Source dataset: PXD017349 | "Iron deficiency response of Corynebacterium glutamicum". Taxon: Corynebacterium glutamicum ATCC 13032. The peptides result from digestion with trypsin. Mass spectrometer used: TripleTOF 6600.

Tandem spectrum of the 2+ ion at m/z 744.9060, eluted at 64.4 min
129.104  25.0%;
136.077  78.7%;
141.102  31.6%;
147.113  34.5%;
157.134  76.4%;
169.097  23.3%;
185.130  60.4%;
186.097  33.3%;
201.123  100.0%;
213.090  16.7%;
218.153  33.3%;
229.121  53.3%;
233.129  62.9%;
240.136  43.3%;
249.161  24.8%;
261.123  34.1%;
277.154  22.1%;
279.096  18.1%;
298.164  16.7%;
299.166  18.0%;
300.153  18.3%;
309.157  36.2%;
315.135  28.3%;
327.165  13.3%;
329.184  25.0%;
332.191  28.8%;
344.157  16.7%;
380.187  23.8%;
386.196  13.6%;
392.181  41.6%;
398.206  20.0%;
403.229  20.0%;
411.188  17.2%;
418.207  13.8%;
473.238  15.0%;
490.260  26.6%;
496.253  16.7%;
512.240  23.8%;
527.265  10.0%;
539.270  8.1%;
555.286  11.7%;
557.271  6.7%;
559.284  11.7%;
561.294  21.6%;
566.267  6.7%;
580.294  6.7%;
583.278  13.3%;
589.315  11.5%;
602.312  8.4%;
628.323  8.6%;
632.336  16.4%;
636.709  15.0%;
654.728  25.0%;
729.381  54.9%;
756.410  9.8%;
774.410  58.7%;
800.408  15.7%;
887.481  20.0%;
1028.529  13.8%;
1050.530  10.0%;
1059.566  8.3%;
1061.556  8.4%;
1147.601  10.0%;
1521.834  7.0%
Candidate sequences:
* ALLYDLAPAASANAK [0.99]
Modified residues: none
Formula: C67H109N17O21
Calculated monoisotopic mass: 1487.7984 Da
Error: -0.6 ppm
Matched intensity: 44%
Cleavages seen: 10 of 14
Taxon: Corynebacterium glutamicum
Neutral mass: 1487.797 Da
Fragment annotation: 136.08 Y immonium, 147.11 y1, 157.13 a2, 185.13 b2, 201.12 y2-NH3, 218.15 y2, 300.15 internal-DLA, 327.17 internal-PAAS, 332.19 y3, 344.16 internal-ASAN, 386.20 y4-NH3, 392.18 internal-LYD, 398.21 internal-PAASA, 403.23 y4, 473.24 y5-NH3, 490.26 y5, 561.29 y6, 632.34 y7, 729.38 y8, 1028.53 y11